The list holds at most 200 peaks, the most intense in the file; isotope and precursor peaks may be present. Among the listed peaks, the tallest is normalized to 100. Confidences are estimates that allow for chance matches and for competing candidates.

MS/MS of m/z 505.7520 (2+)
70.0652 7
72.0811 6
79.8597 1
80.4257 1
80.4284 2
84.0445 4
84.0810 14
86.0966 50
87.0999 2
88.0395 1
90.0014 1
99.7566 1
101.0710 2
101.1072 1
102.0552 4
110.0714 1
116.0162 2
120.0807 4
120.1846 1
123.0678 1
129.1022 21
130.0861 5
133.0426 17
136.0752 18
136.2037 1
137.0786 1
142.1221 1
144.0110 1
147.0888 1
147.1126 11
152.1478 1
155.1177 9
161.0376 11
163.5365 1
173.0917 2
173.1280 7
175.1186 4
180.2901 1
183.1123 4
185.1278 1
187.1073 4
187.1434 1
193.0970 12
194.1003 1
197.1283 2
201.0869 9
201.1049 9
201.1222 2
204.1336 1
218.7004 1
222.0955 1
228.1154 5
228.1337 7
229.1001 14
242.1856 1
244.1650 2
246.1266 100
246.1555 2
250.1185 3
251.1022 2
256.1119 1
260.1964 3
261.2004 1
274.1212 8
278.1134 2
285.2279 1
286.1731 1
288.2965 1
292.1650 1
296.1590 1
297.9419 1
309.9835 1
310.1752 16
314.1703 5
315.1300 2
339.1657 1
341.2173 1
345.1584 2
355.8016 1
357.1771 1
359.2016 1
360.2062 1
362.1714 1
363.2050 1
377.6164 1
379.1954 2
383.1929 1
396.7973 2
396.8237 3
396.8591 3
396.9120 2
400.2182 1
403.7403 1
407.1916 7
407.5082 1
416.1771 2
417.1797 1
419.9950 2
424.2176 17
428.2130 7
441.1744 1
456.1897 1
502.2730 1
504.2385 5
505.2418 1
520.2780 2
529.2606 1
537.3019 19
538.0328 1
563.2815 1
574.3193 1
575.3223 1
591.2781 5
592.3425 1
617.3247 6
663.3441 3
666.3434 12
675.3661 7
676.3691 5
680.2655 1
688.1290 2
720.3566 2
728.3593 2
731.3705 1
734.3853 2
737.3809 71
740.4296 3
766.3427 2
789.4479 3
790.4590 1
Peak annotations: a2 246.1266; y6 737.3809; L/I immonium 86.0966; y1-H2O 129.1022; y4 537.3019; Y immonium 136.0752; a1 133.0426; y3 424.2176; y2 310.1752; K-NH3 immonium 84.0810; y5 666.3434; y1 147.1126; internal AE 201.0869; b2 274.1212; internal AEIN 428.2130; y3-NH3 407.1916; internal IN 228.1337; y1-NH3 130.0861; internal IAE 314.1703; E-H2O immonium 84.0445; E immonium 102.0552; internal NY-CO 250.1185; internal AE-CO 173.0917; L/I immonium M+1 87.0999; b3 345.1584; internal NY 278.1134; y4-NH3 520.2780; y6-NH3 720.3566; b4-H2O 456.1897; internal IAE-H2O 296.1590; internal EIN-H2O 339.1657; internal EIN 357.1771; K immonium 101.1072; y2-H2O 292.1650; internal IA 185.1278; b2-H2O 256.1119; Y immonium M+1 137.0786
Top hit: C(+57.02)IAEINYK
Conf.: firm
Error: -0.8 ppm | Matched intensity: 66% | Measured neutral mass: 1009.489 Da

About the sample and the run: The biological source of the sample is Schistosoma mansoni. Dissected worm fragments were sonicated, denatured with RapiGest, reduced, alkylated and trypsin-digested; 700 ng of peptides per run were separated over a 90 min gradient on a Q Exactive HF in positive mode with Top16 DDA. Experimental condition: material: esophageal fragment of adult worm; time: adult, 45 days after mouse infection. The proteins were cleaved with trypsin. Note that the instrument was Q Exactive HF.